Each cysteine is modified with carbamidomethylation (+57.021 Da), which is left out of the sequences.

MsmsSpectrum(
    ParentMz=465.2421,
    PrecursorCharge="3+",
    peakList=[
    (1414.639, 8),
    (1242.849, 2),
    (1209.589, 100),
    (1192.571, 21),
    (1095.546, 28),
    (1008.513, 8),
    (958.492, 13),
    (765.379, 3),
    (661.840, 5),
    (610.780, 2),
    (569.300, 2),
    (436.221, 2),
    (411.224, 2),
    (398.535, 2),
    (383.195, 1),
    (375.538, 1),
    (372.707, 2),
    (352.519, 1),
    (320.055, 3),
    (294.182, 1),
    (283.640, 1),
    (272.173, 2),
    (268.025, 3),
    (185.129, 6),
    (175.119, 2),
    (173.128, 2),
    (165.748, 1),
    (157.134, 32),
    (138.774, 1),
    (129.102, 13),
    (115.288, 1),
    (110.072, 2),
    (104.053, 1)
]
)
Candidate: ALNSSRPHCVPR
Chance of being right: 99%
Competing matches: n/a
PTMs: only the fixed ones | Elemental formula: C57H96N22O17S | Calculated monoisotopic mass: 1392.7045 Da | Mass error: +0.0 ppm | Intensity explained: 76% | Cleavages seen: 7 of 11 | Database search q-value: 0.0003 | Protein: alanine transaminase (NEMVEDRAFT_v1g235651, A7SLG7) | Neutral mass: 1392.704 Da | Residues the ladder does not order: S5-R6, P7-V10
Peak labels: Imm-H 110.072; a2 157.134; y1 175.119; b2 185.129; y2 272.173; y6^2 383.195; y11^2 661.840; y6 765.379; y8 1008.513; y9 1095.546; y10-17 1192.571; y10 1209.589

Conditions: Organism of origin: Nematostella vectensis. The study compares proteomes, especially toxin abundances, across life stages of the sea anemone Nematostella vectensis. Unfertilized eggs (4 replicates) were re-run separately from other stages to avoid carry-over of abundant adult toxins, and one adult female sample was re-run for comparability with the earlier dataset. The enzyme used for digestion was trypsin. Note that the instrument was Q Exactive. Processing: isotope clusters collapsed and converted to charge 1; other peaks left as measured.